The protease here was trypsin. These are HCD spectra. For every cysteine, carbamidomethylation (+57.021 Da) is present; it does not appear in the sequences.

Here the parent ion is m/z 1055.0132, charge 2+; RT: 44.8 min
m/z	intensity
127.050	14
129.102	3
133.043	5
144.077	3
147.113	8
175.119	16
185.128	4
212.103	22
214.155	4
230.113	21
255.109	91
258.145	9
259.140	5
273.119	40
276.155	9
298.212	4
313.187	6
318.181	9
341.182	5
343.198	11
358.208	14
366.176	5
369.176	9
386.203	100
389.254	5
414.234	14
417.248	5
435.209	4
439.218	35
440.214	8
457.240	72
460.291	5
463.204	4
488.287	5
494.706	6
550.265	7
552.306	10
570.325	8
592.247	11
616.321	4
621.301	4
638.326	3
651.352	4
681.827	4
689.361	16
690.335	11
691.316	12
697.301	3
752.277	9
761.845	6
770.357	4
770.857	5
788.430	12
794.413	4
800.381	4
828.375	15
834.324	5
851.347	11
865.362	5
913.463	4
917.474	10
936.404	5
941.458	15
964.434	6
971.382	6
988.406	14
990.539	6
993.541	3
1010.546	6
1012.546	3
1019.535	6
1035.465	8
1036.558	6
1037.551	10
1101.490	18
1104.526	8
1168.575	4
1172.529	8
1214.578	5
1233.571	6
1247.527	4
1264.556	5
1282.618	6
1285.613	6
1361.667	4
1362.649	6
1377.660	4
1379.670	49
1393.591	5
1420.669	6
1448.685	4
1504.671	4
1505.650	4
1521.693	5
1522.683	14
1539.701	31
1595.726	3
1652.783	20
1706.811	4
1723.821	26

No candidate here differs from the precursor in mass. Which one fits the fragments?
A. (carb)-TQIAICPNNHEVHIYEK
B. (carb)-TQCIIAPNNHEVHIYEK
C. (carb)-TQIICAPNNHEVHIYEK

(carb)-TQIAICPNNHEVHIYEK, choice A.

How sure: 99%
Ion assignments: [(129.102, "y1-H2O"), (133.043, "C(cam) immonium"), (147.113, "y1"), (185.128, "int(IA)"), (212.103, "int(PN)"), (255.109, "b2-H2O"), (258.145, "y2-H2O"), (273.119, "b2"), (276.155, "y2"), (298.212, "int(IAI)"), (313.187, "int(QIA)"), (358.208, "a3"), (366.176, "int(HEV)"), (369.176, "b3-NH3"), (386.203, "b3"), (439.218, "y3"), (440.214, "b4-NH3"), (457.240, "b4"), (463.204, "int(PNNH)"), (552.306, "y4"), (570.325, "b5"), (592.247, "int(PNNHE)"), (681.827, "y11-NH3 2+"), (689.361, "y5"), (690.335, "y11 2+"), (691.316, "int(PNNHEV)"), (761.845, "y12-NH3 2+"), (770.357, "y12 2+"), (770.857, "b13-NH3 2+"), (788.430, "y6"), (917.474, "y7"), (941.458, "b8"), (1168.575, "y9"), (1282.618, "y10"), (1361.667, "y11-H2O"), (1362.649, "y11-NH3"), (1379.670, "y11"), (1420.669, "b12"), (1521.693, "y12-H2O"), (1522.683, "y12-NH3"), (1539.701, "y12"), (1652.783, "y13"), (1723.821, "y14")]